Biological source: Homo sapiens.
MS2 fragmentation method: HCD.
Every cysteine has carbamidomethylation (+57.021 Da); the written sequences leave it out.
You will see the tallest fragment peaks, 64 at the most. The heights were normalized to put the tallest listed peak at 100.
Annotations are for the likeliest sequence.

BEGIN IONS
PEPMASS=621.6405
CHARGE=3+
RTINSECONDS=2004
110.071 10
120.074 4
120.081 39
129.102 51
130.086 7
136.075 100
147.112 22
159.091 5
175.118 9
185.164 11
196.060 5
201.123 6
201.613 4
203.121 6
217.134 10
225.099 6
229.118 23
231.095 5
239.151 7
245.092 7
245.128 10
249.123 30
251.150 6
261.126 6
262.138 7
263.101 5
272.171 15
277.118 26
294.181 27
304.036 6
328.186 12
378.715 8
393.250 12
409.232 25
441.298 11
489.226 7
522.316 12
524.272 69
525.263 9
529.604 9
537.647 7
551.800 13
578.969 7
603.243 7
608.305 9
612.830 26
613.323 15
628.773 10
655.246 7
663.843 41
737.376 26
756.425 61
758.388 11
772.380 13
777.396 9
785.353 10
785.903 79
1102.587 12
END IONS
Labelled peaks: 175.118 y1+ +R, 272.171 y2+ +P, 409.232 y3+ +H, 522.316 y4+ +L, 756.425 y6+ +PH, 378.715 y6++, 1102.587 y9+ +SMK, 551.800 y9++, 663.843 y11++ +SH, 737.376 y12++ +F, 785.903 y13++ +P, 524.272 y13+++, 777.396 y13-NH3++, 217.134 PF-CO internal, 225.099 SH internal, 245.128 PF internal, 251.150 HL internal, 110.071 immonium H, 120.081 immonium F, 136.075 immonium Y
Top hit: [+42.0106]-SYPFSHSMKPHLHPR
Estimated confidence: 99%
Mods: acetylation on the N-terminus
Monoisotopic mass: 1861.9046 Da
Explained intensity: 55%
Protein: Lysozyme g-like protein 2 (LYG2, Q86SG7)
Location: 20-34
Protein's organism: Homo sapiens
Precursor neutral mass: 1861.900 Da